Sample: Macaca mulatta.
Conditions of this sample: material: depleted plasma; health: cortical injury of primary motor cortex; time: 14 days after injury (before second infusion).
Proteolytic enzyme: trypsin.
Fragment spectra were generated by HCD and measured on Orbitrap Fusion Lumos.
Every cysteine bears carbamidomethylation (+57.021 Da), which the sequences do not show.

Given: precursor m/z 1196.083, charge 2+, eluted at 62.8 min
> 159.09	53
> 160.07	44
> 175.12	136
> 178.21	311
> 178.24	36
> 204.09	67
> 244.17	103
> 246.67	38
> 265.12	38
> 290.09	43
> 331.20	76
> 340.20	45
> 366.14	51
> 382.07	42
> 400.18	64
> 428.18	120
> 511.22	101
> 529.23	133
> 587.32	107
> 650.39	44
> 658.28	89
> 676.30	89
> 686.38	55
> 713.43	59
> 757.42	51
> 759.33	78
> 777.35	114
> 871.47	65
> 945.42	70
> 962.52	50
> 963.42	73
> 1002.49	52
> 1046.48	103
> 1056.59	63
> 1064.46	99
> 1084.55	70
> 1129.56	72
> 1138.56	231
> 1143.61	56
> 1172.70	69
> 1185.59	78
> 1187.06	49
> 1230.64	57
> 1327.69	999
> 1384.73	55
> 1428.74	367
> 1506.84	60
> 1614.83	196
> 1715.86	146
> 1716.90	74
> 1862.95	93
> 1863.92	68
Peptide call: DPSGATFTWTPSSGKNAVQQSPK [99%]
Formula: C104H159N29O36; Explained intensity: 69%; Measured neutral mass: 2390.151 Da
Fragment matches:
> 159.09	53 = immonium W
> 160.07	44 = none
> 175.12	136 = none
> 178.21	311 = none
> 178.24	36 = none
> 204.09	67 = none
> 244.17	103 = y2
> 246.67	38 = none
> 265.12	38 = none
> 290.09	43 = none
> 331.20	76 = y3
> 340.20	45 = none
> 366.14	51 = none
> 382.07	42 = none
> 400.18	64 = a5
> 428.18	120 = b5
> 511.22	101 = b6-H2O
> 529.23	133 = b6
> 587.32	107 = y5
> 650.39	44 = none
> 658.28	89 = b7-H2O
> 676.30	89 = b7
> 686.38	55 = y6
> 713.43	59 = none
> 757.42	51 = y7
> 759.33	78 = b8-H2O
> 777.35	114 = b8
> 871.47	65 = y8
> 945.42	70 = b9-H2O
> 962.52	50 = none
> 963.42	73 = b9
> 1002.49	52 = none
> 1046.48	103 = none
> 1056.59	63 = y10
> 1064.46	99 = b10
> 1084.55	70 = none
> 1129.56	72 = y22-H2O 2+
> 1138.56	231 = y22 2+
> 1143.61	56 = y11
> 1172.70	69 = none
> 1185.59	78 = none
> 1187.06	49 = none
> 1230.64	57 = y12
> 1327.69	999 = y13
> 1384.73	55 = none
> 1428.74	367 = y14
> 1506.84	60 = none
> 1614.83	196 = y15
> 1715.86	146 = y16
> 1716.90	74 = none
> 1862.95	93 = y17
> 1863.92	68 = none